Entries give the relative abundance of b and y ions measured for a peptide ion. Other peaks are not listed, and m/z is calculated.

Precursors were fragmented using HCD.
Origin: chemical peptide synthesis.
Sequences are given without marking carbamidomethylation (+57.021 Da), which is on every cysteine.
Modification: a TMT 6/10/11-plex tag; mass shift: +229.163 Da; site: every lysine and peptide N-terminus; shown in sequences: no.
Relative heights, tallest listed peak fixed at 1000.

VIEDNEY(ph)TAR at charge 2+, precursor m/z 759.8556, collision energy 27
175.119 / 420 [y1]
246.156 / 110 [y2]
329.239 / 850 [b1]
347.204 / 50 [y3]
442.323 / 420 [b2]
571.365 / 300 [b3]
590.233 / 240 [y4]
686.392 / 1000 [b4]
800.435 / 80 [b5]
833.319 / 780 [y6]
929.478 / 170 [b6]
948.346 / 170 [y7]
1077.388 / 130 [y8]
1172.507 / 70 [b7]
1190.473 / 300 [y9]
1273.555 / 40 [b8]
1344.592 / 100 [b9]

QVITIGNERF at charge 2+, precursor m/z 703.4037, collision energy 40
166.086 / 60 [y1]
322.187 / 300 [y2]
358.229 / 1000 [b1]
451.230 / 40 [y3]
457.297 / 570 [b2]
565.273 / 20 [y4]
570.381 / 350 [b3]
620.864 / 50 [b9++]
622.294 / 80 [y5]
671.429 / 330 [b4]
735.378 / 60 [y6]
784.513 / 60 [b5]
836.426 / 110 [y7]
841.534 / 90 [b6]
949.510 / 120 [y8]
955.577 / 40 [b7]
1048.579 / 130 [y9]
1084.620 / 50 [b8]

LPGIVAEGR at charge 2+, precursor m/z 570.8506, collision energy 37
175.119 / 100 [y1]
232.140 / 320 [y2]
343.254 / 530 [b1]
361.183 / 10 [y3]
399.727 / 20 [y8++]
432.220 / 40 [y4]
497.328 / 50 [b3]
531.289 / 50 [y5]
610.413 / 170 [b4]
644.373 / 20 [y6]
701.394 / 60 [y7]
709.481 / 100 [b5]
780.518 / 60 [b6]
798.447 / 1000 [y8]
909.561 / 70 [b7]
966.582 / 30 [b8]

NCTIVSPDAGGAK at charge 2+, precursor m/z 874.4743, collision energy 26
344.213 / 200 [b1]
376.276 / 280 [y1]
447.313 / 70 [y2]
504.244 / 180 [b2]
504.334 / 70 [y3]
561.356 / 170 [y4]
605.291 / 290 [b3]
632.393 / 1000 [y5]
718.376 / 640 [b4]
747.420 / 60 [y6]
817.444 / 870 [b5]
844.473 / 760 [y7]
904.476 / 690 [b6]
931.505 / 900 [y8]
1030.573 / 520 [y9]
1116.556 / 700 [b8]
1143.657 / 170 [y10]
1187.593 / 90 [b9]
1244.705 / 160 [y11]
1301.636 / 50 [b11]
1372.673 / 110 [b12]
1404.735 / 110 [y12]

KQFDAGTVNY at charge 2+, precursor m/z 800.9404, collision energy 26
182.081 / 10 [y1]
296.124 / 80 [y2]
395.193 / 20 [y3]
524.813 / 70 [b5++]
553.324 / 70 [b6++]
587.428 / 40 [b1]
603.848 / 520 [b7++]
624.299 / 30 [y6]
653.382 / 730 [b8++]
710.403 / 1000 [b9++]
715.487 / 20 [b2]
862.555 / 30 [b3]
977.582 / 130 [b4]
1048.619 / 50 [b5]
1105.641 / 50 [b6]
1206.688 / 100 [b7]
1305.757 / 120 [b8]

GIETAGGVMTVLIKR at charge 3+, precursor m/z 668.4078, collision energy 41
175.119 / 1000 [y1]
323.234 / 83 [y3++]
379.776 / 42 [y4++]
400.276 / 188 [b2]
429.310 / 104 [y5++]
479.834 / 146 [y6++]
529.318 / 354 [b3]
532.377 / 125 [y2]
545.354 / 42 [y7++]
594.889 / 62 [y8++]
630.366 / 375 [b4]
645.461 / 125 [y3]
651.910 / 146 [y10++]
687.429 / 125 [y11++]
701.403 / 229 [b5]
737.952 / 167 [y12++]
758.425 / 167 [b6]
758.545 / 208 [y4]
802.474 / 62 [y13++]
815.446 / 938 [b7]
857.613 / 104 [y5]
914.514 / 500 [b8]
958.661 / 146 [y6]
1045.555 / 83 [b9]
1089.702 / 167 [y7]
1302.813 / 104 [y10]

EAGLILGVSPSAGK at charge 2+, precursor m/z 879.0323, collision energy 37
359.213 / 360 [b1]
376.276 / 170 [y1]
430.250 / 220 [b2]
433.297 / 290 [y2]
487.271 / 500 [b3]
504.334 / 160 [y3]
591.366 / 70 [y4]
600.355 / 1000 [b4]
688.419 / 750 [y5]
713.440 / 710 [b5]
775.451 / 600 [y6]
826.524 / 330 [b6]
874.520 / 120 [y7]
883.545 / 370 [b7]
931.541 / 440 [y8]
982.613 / 210 [b8]
1044.625 / 320 [y9]
1069.646 / 140 [b9]
1157.709 / 120 [y10]
1253.730 / 10 [b11]
1270.793 / 20 [y11]
1324.767 / 10 [b12]
1327.815 / 50 [y12]
1398.852 / 50 [y13]

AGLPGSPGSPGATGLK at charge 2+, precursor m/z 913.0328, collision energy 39
301.207 / 190 [b1]
358.229 / 730 [b2]
376.276 / 350 [y1]
471.313 / 1000 [b3]
489.360 / 90 [y2]
546.381 / 230 [y3]
557.327 / 70 [y10++]
568.366 / 30 [b4]
625.387 / 130 [b5]
647.429 / 220 [y4]
677.880 / 80 [y13++]
712.419 / 270 [b6]
718.466 / 80 [y5]
775.488 / 80 [y6]
866.493 / 30 [b8]
872.540 / 610 [y7]
953.525 / 120 [b9]
959.572 / 90 [y8]
1016.594 / 50 [y9]
1113.646 / 370 [y10]
1178.637 / 30 [b12]
1200.679 / 60 [y11]
1257.700 / 50 [y12]
1279.684 / 10 [b13]
1354.753 / 310 [y13]
1449.790 / 20 [b15]
1467.837 / 20 [y14]
1524.858 / 20 [y15]